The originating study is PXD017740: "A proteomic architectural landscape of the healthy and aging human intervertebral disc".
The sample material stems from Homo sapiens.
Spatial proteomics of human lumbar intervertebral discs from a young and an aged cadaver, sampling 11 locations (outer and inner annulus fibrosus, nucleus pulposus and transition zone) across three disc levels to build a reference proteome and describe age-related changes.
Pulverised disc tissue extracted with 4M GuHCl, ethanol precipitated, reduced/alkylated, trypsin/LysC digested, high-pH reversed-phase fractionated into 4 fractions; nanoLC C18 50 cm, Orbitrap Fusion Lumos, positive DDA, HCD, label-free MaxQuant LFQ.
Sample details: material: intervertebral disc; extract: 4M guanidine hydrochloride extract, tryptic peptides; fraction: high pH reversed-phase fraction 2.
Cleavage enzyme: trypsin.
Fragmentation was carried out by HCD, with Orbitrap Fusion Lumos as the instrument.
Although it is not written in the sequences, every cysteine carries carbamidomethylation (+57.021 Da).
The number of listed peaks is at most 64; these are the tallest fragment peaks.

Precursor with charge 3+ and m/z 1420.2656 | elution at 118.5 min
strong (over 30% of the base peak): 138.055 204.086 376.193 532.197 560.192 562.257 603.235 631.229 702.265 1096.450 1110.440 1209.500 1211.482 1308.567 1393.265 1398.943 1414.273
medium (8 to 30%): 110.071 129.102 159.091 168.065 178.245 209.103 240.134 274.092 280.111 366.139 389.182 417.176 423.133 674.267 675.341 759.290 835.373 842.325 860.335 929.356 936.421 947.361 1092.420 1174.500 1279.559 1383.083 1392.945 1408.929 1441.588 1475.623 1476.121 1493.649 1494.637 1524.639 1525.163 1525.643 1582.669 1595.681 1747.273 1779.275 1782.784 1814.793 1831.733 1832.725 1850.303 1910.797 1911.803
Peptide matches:
1) CFDHAAGTSYVVGETWEKPYQ(deam)GWM(ox)MVDCTCLGEGSGR, 45%
2) CFDHAAGTSYVVGETWEKPYQGWM(ox)MVDCTCLGEGSGR as its M+1 isotope, 30%
3) something unlisted, 25%
A deamidated peptide is hard to tell from a heavier isotope of the unmodified one.
Assignments for the leading candidate: H immonium at 110.071, W immonium at 159.091, internal HA at 209.103, a2 at 280.111, y4 at 376.193, internal ETW at 417.176, b3 at 423.133, a4 at 532.197, b4 at 560.192, y6 at 562.257, a5 at 603.235, b5 at 631.229, a6 at 674.267, y7 at 675.341, b6 at 702.265, b7 at 759.290, y8 at 835.373, b8-H2O at 842.325, b8 at 860.335, b9-H2O at 929.356, y9 at 936.421, b9 at 947.361, b10-H2O at 1092.420, y10 at 1096.450, b10 at 1110.440, b11 at 1209.500, y11 at 1211.482, y34+++ at 1279.559, b12 at 1308.567, y23++ at 1383.083, precursor-H2O+++ at 1414.273, y13 at 1441.588, y25++ at 1476.121, y26-CH4SO++ at 1493.649, b14 at 1494.637, b26++ at 1524.639, y26++ at 1525.643, b15 at 1595.681, y31++ at 1779.275, y32-CH4SO++ at 1782.784, y32++ at 1814.793, y16 at 1831.733, y16 isotope at 1832.725, y33++ at 1850.303, b17 at 1910.797, b17 isotope at 1911.803